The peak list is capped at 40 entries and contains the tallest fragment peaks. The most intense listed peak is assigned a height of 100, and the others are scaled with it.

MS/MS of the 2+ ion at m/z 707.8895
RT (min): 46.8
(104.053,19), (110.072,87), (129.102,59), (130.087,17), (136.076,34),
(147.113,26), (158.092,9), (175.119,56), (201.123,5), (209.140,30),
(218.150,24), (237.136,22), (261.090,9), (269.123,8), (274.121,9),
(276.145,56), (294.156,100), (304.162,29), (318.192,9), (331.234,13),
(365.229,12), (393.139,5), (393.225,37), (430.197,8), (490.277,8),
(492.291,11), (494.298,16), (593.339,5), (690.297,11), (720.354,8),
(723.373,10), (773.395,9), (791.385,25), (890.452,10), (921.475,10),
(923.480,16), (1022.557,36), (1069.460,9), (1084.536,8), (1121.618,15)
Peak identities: b3 at 294.16; imm H at 110.07; a2 at 129.10; b3-H2O at 276.15; b4 at 393.23; y9 at 1022.56; imm Y at 136.08; VH-CO internal at 209.14; y1 at 147.11; y2 at 218.15; VH internal at 237.14; y1-NH3 at 130.09; y8 at 923.48; y4 at 494.30; y10 at 1121.62; y3 at 331.23; a4 at 365.23; b5 at 492.29; y6 at 723.37; b9 at 921.48; b10 at 1084.54; b6 at 593.34; NDY internal at 393.14; y2-NH3 at 201.12
Call: GVHVVTVNDYLAK (confidence 0.99)
PTMs: none | Monoisotopic mass: 1413.7616 Da | Share of listed intensity explained: 73% | Stretches of unproven order: G1-H3, N8-D9

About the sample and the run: Sample origin: Hyphomicrobium sp. MC8b. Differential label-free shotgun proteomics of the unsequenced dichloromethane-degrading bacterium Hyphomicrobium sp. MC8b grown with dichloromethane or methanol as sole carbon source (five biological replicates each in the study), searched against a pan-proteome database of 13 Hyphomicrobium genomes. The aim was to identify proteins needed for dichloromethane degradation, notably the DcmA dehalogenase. Recorded for this sample: strain: MC8b; material: cells; medium: mineral minimal medium; time: exponential phase; genome: PRJEB40967. The peptides result from digestion with trypsin. Spectra were acquired on Q Exactive HF.